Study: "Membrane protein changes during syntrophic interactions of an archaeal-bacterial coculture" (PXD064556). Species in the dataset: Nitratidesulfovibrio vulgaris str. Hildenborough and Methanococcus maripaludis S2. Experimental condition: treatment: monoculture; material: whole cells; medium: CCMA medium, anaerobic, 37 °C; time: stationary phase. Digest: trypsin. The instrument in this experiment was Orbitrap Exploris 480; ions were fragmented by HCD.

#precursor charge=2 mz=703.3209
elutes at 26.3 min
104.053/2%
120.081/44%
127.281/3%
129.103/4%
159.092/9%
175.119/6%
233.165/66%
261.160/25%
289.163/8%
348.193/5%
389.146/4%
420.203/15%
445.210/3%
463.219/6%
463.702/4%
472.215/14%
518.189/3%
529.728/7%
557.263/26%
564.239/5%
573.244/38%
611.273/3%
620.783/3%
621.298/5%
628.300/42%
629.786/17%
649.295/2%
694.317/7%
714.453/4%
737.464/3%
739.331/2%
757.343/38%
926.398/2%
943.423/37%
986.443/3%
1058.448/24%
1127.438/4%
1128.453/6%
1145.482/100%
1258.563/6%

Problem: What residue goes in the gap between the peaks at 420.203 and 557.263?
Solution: The distance between the peaks is 137.060, which fits the residue mass of histidine (H), 137.059.

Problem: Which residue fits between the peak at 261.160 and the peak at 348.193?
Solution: The gap comes to 87.033. The residue that fits is serine (S), residue mass 87.032.

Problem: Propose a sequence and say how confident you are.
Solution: FLSDWEAHMNR (very high, 99%)

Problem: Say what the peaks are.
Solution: {"imm. M": 104.053, "imm. F": 120.081, "imm. W": 159.092, "y1+": 175.119, "a2+": 233.165, "b2+": 261.160, "y2+": 289.163, "b3+": 348.193, "internal-SDW": 389.146, "y3+": 420.203, "b4-H2O+": 445.210, "b4+": 463.219, "y7-NH3++": 463.702, "y7++": 472.215, "internal-SDWE": 518.189, "y8++": 529.728, "y4+": 557.263, "y9-H2O++": 564.239, "y9++": 573.244, "y5-NH3+": 611.273, "y10-H2O++": 620.783, "y5+": 628.300, "y10++": 629.786, "b5+": 649.295, "precursor-H2O++": 694.317, "y6-H2O+": 739.331, "y6+": 757.343, "y7-NH3+": 926.398, "y7+": 943.423, "b8+": 986.443, "y8+": 1058.448, "y9-NH3+": 1128.453, "y9+": 1145.482, "y10+": 1258.563}

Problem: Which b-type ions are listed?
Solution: b2, b3, b4, b5 and b8.

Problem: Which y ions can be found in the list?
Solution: y1, y2, y3, y4, y5, y6, y7, y8, y9 and y10.